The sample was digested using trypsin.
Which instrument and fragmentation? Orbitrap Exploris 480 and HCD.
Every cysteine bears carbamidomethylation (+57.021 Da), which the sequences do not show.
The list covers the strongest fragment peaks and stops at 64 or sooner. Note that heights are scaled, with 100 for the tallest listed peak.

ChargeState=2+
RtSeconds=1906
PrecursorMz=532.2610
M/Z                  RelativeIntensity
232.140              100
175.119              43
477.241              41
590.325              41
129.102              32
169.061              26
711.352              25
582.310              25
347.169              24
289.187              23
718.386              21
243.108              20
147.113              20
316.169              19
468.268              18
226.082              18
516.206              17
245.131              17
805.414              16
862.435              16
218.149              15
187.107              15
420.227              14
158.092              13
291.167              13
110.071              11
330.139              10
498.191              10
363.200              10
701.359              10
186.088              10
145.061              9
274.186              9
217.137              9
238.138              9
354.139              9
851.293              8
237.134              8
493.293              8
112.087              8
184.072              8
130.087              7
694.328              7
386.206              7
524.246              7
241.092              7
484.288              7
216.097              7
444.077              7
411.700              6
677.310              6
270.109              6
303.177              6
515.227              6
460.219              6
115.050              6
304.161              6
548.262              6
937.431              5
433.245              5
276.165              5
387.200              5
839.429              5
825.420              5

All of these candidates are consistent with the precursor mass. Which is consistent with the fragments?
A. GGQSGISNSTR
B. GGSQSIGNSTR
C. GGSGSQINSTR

C, that is, GGSGSQINSTR.

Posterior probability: 0.99
What each peak is:
mz,ion
112.087,imm(R-NH3)
115.050,b2
158.092,y1-NH3
175.119,y1
184.072,b3-H2O
241.092,b4-H2O
276.165,y2
363.200,y3
386.206,int(GSQI)
460.219,y4-NH3
477.241,y4
590.325,y5
701.359,y6-NH3
718.386,y6
805.414,y7
862.435,y8